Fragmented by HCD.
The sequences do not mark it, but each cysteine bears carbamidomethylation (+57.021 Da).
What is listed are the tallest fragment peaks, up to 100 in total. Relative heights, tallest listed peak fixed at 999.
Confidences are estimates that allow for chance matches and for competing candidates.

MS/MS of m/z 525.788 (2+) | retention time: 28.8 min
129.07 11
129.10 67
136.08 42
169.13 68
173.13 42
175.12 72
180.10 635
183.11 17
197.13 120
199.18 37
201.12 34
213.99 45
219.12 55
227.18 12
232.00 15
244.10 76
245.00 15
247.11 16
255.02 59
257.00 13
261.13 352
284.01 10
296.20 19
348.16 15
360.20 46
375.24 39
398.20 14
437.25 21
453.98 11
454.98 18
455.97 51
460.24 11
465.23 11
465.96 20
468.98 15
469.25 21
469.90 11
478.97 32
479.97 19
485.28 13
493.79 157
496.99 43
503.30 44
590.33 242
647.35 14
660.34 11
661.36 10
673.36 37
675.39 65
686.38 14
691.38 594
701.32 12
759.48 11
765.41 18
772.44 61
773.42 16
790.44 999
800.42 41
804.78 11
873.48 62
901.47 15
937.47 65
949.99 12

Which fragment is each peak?
175.12 (y1 +R), 375.24 (y3 +SL), 503.30 (y4 +Q), 590.33 (y5 +S), 691.38 (y6 +T), 790.44 (y7 +V), 937.47 (y8 +M[Oxidation]), 469.25 (y8++), 261.13 (b2 +LM[Oxidation]), 360.20 (b3 +V), 485.28 (y4-H2O), 673.36 (y6-H2O), 772.44 (y7-H2O), 773.42 (y7-NH3), 873.48 (y8-CH4SO), 437.25 (y8-CH4SO++), 460.24 (y8-H2O++), 197.13 (b2-CH4SO), 296.20 (b3-CH4SO), 493.79 (p-CH4SO++), 173.13 (int VT-CO), 183.11 (int VT-H2O), 201.12 (int VT), 219.12 (int M[Oxidation]V-CO), 247.11 (int M[Oxidation]V), 348.16 (int M[Oxidation]VT)

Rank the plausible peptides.
LM[Oxidation]VTSQSLR 99%